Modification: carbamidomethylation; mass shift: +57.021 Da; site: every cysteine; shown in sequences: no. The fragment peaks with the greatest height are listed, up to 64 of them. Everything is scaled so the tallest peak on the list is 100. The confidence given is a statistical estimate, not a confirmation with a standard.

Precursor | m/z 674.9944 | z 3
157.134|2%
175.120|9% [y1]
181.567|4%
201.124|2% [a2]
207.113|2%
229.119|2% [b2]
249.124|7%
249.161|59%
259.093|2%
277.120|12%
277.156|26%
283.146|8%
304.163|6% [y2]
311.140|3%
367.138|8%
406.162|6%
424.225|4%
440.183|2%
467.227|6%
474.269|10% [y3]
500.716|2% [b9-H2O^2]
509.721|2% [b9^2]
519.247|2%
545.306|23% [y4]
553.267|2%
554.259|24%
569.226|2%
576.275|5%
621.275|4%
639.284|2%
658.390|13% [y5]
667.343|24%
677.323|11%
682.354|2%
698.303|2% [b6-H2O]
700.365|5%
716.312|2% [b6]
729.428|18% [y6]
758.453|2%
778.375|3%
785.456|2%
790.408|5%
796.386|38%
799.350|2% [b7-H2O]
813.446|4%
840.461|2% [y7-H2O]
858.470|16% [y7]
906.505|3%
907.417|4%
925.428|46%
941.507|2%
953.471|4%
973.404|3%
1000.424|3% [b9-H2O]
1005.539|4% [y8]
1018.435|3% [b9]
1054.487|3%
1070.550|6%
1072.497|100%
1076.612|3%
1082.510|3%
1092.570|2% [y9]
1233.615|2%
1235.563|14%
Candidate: LDDDSK(+42.01)TNSFEALAK(+42.01)ER (confidence 90%)
Mods: acetylation on K6 and acetylation on K15 | Theoretical neutral mass: 2021.9542 Da | Matched intensity: 20% | Backbone bonds with an ion: 11 of 16 | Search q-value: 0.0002 | Neutral mass: 2021.961 Da | Stretches of unproven order: L1-D2, D3-K6, T7-N8

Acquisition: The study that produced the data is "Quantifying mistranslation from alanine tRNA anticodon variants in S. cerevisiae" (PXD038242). The specimen is from Saccharomyces cerevisiae. Proteins were digested with trypsin. The peptide ions were fragmented by HCD; the mass spectrometer was Orbitrap Eclipse.